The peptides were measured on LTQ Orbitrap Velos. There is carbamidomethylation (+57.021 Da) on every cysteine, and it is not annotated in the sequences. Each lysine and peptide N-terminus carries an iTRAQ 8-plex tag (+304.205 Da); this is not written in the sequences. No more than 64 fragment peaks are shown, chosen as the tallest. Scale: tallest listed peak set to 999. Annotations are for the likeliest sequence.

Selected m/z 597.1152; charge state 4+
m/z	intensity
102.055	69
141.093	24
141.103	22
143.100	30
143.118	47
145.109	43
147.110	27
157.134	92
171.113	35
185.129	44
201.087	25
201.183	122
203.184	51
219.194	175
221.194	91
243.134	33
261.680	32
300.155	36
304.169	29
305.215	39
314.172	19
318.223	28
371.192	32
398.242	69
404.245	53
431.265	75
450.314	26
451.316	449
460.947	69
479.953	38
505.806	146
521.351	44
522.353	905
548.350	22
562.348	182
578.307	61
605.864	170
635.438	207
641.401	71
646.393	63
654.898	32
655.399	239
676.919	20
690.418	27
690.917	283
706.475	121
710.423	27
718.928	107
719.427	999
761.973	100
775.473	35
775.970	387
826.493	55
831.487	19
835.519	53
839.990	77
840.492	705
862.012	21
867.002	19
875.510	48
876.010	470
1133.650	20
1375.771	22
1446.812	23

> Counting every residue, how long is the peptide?
15 residues in total.

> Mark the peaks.
102.06: immonium E, 143.12: internal VA-CO, 157.13: internal AI-CO, 171.11: internal VA, 185.13: internal AI, 201.09: internal EA, 243.13: internal LE, 261.68: y2^2+, 300.16: internal GLE, 305.22: cleaved tag, 314.17: internal LEA, 318.22: y3^2+, 371.19: internal AGLE, 451.32: y1, 505.81: b4^2+, 522.35: y2, 562.35: b5^2+, 578.31: b3, 605.86: b6^2+, 635.44: y3, 646.39: b7-H2O^2+, 655.40: b7^2+, 690.92: b8^2+, 706.48: y4, 710.42: b9-H2O^2+, 719.43: b9^2+, 775.97: b10^2+, 831.49: b11-H2O^2+, 835.52: y5, 840.49: b11^2+, 867.00: b12-H2O^2+, 876.01: b12^2+

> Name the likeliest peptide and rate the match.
{"TGDKISVAGLEAIAK": 0.99}

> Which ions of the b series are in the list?
b3, b4, b5, b6, b7, b8, b9, b10, b11 and b12.

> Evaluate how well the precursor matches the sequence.
Error -3.8 ppm vs. calculated m/z 597.1174.